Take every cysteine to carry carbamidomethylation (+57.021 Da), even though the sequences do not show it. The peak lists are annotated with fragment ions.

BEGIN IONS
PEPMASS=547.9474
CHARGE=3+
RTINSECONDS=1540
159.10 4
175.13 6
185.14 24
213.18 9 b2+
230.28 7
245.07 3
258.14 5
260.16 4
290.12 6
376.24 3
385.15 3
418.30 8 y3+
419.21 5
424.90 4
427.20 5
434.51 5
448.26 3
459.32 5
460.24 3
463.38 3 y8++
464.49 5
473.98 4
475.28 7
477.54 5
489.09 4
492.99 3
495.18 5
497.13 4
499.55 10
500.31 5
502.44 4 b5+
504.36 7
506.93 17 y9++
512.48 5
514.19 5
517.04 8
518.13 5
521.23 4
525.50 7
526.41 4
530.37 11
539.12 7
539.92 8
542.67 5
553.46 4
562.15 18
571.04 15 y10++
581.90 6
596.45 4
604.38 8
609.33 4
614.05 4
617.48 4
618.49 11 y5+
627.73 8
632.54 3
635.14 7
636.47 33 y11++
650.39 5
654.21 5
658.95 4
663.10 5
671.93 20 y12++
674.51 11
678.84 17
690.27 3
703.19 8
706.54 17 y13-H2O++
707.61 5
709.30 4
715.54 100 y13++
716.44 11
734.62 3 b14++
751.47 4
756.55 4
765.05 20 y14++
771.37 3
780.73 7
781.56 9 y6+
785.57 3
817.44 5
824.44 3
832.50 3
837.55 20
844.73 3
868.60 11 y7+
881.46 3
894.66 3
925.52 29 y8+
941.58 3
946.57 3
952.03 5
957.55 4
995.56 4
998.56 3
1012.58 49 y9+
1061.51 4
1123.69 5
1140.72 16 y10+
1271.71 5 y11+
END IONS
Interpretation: LVSAMQSGSYTVKDR, high, 99%
Modified residues: none | Molecular formula: C69H116N20O24S | Precursor mass error: +0.7 ppm | Matched intensity: 45% | Backbone bonds with an ion: 12 of 14 | Measured neutral mass: 1640.820 Da | Order not fixed by the main ion series: T11-V12, K13-D14

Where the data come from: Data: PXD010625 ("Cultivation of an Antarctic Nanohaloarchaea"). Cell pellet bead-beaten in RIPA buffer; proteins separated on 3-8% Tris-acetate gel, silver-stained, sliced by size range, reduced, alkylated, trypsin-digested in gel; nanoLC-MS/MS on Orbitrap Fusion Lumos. Sample details: run type: fraction series; organism: Candidatus Nanohaloarchaeum antarcticus with Halorubrum lacusprofundi (enrichment co-culture); material: cells (whole cell protein extract); extract: SDS-PAGE gel slice, in-gel trypsin digest; fraction: gel slice 175-315 kDa. The digesting enzyme was trypsin. Instrument = Orbitrap Fusion Lumos. Expect fragment mass errors of up to 0.5 m/z.